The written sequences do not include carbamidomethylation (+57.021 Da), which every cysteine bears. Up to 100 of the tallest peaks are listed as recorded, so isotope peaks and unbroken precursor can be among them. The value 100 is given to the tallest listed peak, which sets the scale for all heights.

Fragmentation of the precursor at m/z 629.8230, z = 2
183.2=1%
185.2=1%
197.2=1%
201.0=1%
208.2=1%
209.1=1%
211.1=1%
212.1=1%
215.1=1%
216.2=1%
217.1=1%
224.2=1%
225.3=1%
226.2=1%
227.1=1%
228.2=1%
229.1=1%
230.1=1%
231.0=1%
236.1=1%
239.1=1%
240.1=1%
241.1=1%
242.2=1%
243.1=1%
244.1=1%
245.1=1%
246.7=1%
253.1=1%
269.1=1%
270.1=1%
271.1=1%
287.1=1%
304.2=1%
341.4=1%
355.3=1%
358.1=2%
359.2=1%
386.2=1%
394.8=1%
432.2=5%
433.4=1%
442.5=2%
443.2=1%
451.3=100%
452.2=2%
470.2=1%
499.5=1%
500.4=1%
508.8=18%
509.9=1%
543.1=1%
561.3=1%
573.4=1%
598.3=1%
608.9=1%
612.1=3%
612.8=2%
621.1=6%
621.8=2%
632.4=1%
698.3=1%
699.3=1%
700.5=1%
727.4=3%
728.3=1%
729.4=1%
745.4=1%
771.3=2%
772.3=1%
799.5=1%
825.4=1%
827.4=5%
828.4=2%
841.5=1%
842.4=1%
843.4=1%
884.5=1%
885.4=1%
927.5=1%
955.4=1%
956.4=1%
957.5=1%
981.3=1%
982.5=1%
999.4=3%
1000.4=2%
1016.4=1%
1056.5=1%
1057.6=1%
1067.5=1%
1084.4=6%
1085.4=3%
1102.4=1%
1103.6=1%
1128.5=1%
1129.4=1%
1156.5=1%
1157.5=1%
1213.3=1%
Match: IEDIRAEQER (prob. 99%)
Modifications: none
Formula: C51H87N17O20
Monoisotopic mass: 1257.6313 Da
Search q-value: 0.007
Protein's organism: Homo sapiens
Precursor neutral mass: 1257.631 Da
Residues whose order the peaks leave open: I1-E2, I4-E7, Q8-E9
Fragment annotation: 432.2 is y3+, 451.3 is y7++, 508.8 is y8++, 827.4 is b7+, 1084.4 is b9+, 771.3 is y6-NH3+, 999.4 is y8-NH3+, 621.8 is precursor-NH3++, 433.4 is y3+ isotope, 772.3 is y6-NH3+ isotope, 828.4 is b7+ isotope, 1000.4 is y8-NH3+ isotope, 1085.4 is b9+ isotope

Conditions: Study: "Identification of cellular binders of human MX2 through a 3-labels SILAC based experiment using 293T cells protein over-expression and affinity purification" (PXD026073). organism=Homo sapiens. The sample: strain: 293T; material: cell lysate; extract: streptavidin affinity purification. The protease used was trypsin. MS used: LTQ Orbitrap Velos. MS2 resolution: low (0.5 m/z tolerance).